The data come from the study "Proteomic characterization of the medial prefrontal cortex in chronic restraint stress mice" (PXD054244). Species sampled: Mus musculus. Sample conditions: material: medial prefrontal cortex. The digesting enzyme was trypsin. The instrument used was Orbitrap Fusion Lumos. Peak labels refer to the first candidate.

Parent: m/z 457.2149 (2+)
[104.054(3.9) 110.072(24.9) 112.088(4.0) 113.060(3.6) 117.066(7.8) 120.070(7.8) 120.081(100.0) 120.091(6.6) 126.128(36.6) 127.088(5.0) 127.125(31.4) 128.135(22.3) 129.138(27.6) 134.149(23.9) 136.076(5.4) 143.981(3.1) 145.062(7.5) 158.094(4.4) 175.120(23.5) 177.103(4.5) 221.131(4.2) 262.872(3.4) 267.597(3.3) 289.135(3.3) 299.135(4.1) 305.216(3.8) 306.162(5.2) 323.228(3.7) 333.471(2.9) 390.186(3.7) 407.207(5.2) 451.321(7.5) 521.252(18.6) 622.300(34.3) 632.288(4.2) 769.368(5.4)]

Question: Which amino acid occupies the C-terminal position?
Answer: R, arginine.

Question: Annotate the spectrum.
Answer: 175.12 (y1 +R), 306.16 (y2 +M), 407.21 (y3 +T), 521.25 (y4 +N), 622.30 (y5 +T), 769.37 (y6 +F), 145.06 (b2 +SG), 158.09 (y1-NH3), 289.14 (y2-NH3), 390.19 (y3-NH3), 117.07 (a2), 104.05 (M immonium), 112.09 (R-NH3 immonium), 120.08 (F immonium)

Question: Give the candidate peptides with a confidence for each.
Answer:
1) SGFTNTMR - confident, 99%